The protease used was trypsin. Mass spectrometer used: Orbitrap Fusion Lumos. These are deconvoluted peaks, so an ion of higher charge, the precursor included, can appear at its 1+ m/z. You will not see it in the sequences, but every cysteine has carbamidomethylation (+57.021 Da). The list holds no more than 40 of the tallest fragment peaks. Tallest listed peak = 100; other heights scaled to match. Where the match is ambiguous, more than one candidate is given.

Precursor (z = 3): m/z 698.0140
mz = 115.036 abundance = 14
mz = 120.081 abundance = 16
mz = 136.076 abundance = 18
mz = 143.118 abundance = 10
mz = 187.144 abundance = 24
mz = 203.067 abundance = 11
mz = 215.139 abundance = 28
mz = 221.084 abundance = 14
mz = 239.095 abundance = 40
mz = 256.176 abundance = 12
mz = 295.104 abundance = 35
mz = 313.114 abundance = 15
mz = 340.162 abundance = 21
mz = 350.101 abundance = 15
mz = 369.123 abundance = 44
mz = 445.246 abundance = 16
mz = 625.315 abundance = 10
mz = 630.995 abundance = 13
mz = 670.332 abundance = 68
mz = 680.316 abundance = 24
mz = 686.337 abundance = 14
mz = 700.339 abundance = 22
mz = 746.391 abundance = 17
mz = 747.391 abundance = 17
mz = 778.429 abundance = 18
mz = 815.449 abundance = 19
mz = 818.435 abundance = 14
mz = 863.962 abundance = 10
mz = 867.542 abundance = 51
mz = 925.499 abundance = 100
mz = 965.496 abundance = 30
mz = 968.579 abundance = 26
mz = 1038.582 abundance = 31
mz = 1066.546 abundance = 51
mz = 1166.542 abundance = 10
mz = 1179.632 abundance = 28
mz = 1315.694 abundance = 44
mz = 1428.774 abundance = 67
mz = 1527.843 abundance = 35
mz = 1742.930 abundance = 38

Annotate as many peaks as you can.
256.176 y2
778.429 y7
925.499 y8
1038.582 y9
1315.694 y11
1428.774 y12
1527.843 y13
1742.930 y15
203.067 b2
350.101 b3
120.081 imm. F
136.076 imm. Y

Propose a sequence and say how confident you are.
SDM[Oxidation]NTVLNYIFSHAQVTK[Label:13C(6)15N(2)]
Est. probability: 99%

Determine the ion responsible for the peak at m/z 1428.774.
m/z 1428.774 is labelled y12, which refers to the last 12 residues (LNYIFSHAQVTK), charge 1+.

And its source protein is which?
Acetyl-CoA carboxylase 1 (ACACA, Q13085), residues 1019 to 1036.